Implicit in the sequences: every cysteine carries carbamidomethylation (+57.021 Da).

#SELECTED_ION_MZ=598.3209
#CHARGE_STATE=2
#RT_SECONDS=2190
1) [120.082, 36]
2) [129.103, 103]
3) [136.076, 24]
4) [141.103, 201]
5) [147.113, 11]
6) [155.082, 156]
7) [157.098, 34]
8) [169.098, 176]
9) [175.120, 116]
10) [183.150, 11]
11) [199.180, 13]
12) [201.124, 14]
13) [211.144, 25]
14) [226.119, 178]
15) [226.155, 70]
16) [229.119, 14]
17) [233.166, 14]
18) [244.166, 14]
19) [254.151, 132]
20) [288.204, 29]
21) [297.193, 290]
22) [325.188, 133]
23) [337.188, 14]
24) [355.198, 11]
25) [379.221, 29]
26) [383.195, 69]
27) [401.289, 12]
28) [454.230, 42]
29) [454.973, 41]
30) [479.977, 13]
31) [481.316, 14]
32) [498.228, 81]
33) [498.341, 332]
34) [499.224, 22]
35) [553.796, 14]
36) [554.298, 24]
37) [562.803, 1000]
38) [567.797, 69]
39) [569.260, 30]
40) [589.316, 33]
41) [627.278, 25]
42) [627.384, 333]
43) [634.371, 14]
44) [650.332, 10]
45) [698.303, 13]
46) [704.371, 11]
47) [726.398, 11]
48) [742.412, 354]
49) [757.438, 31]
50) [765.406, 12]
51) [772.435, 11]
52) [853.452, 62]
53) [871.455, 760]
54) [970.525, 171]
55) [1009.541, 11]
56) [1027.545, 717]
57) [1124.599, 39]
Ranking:
* APGVEDEPLLR, high, 99%
Modifications: none
Theoretical neutral mass: 1194.6245 Da
Mass error: +2.3 ppm
From protein: Ribonucleoside-diphosphate reductase subunit M2 (RRM2, P31350)
Neutral mass: 1194.627 Da
What each peak is:
* 129.103 = internal GV-CO
* 141.103 = a2
* 155.082 = internal PG
* 157.098 = internal GV
* 169.098 = b2
* 175.120 = y1
* 183.150 = internal PL-CO
* 201.124 = internal VE-CO
* 211.144 = internal PL
* 226.119 = b3
* 229.119 = internal VE
* 254.151 = internal PGV
* 288.204 = y2
* 297.193 = a4
* 325.188 = b4
* 383.195 = internal PGVE
* 401.289 = y3
* 454.230 = b5
* 481.316 = y4-NH3
* 498.341 = y4
* 553.796 = y10-H2O++
* 562.803 = y10++
* 569.260 = b6
* 589.316 = parent-H2O++
* 627.384 = y5
* 698.303 = b7
* 742.412 = y6
* 853.452 = y7-H2O
* 871.455 = y7
* 970.525 = y8
* 1009.541 = y9-H2O
* 1027.545 = y9
* 1124.599 = y10

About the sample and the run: Derived from Homo sapiens. The spectra were recorded with HCD fragmentation.